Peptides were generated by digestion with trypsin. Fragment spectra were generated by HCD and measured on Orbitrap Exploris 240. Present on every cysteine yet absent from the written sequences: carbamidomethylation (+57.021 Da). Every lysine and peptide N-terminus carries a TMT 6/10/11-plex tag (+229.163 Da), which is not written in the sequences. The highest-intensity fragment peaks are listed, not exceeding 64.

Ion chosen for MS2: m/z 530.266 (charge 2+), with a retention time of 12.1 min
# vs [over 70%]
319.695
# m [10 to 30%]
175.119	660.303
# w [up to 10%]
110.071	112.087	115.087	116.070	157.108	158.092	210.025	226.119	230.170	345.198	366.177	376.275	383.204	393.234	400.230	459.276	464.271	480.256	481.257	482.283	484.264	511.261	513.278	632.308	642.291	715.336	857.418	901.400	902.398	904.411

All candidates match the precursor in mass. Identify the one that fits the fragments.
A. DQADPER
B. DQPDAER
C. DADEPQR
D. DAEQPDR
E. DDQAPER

It is C, DADEPQR. Compare the matched b and y ions: 3 for A, 3 for B, 5 for C, 3 for D and 3 for E.

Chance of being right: 90%
Ion assignments:
ion	m/z
imm R-NH3	112.087
y1-H2O	157.108
y1-NH3	158.092
y1	175.119
intact tag	230.170
b1	345.198
y3-NH3	383.204
y3	400.230
y4-H2O	511.261
a4	632.308
b4-H2O	642.291
b4	660.303
y6	715.336